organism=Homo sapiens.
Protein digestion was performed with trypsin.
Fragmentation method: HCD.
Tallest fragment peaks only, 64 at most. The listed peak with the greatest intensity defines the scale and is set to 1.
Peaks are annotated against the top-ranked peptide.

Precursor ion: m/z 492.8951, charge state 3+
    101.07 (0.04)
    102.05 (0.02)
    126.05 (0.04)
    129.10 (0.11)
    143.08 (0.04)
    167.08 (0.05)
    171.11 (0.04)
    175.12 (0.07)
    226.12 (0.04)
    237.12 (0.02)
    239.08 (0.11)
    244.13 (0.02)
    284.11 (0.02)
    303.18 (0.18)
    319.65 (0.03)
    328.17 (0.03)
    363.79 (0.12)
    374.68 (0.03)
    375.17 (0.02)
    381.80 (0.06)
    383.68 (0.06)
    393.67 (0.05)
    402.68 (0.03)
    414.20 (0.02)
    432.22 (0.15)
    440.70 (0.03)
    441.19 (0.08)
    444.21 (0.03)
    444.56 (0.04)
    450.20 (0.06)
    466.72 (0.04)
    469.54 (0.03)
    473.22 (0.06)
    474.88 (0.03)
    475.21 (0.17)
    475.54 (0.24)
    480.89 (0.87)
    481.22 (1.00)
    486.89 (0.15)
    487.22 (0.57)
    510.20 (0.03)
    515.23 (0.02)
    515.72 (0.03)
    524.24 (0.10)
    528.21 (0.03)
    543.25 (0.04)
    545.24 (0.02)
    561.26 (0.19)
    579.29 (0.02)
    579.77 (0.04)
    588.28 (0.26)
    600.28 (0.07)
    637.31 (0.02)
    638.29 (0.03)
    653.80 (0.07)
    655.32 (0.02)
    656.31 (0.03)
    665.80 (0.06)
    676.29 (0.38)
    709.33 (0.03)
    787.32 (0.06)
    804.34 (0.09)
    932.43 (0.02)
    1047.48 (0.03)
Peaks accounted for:
mz,ion
101.07,imm(Q)
102.05,imm(E)
143.08,a1
175.12,y1
284.11,b2-18
303.18,y2
328.17,b5-18^2
375.17,MKD internal
393.67,y6-18^2
402.68,y6^2
432.22,y3
450.20,b7-17^2
466.72,y7^2
486.89,precursor-18^3
487.22,precursor-17^3
515.72,y8-17^2
524.24,y8^2
528.21,b4-17
543.25,y4-18
545.24,b4
561.26,y4
579.77,y9-17^2
588.28,y9^2
653.80,y10^2
655.32,b5-18
656.31,b5-17
676.29,y5
787.32,y6-17
804.34,y6
932.43,y7
1047.48,y8
Shortlist:
1. [Acetyl]-QMKDKQDEEQR: firm, 99%
Molecular formula: C58H97N19O24S; Error: -2.7 ppm; Matched intensity: 44%; Protein: Calreticulin (CALR, P27797); Taxon: Homo sapiens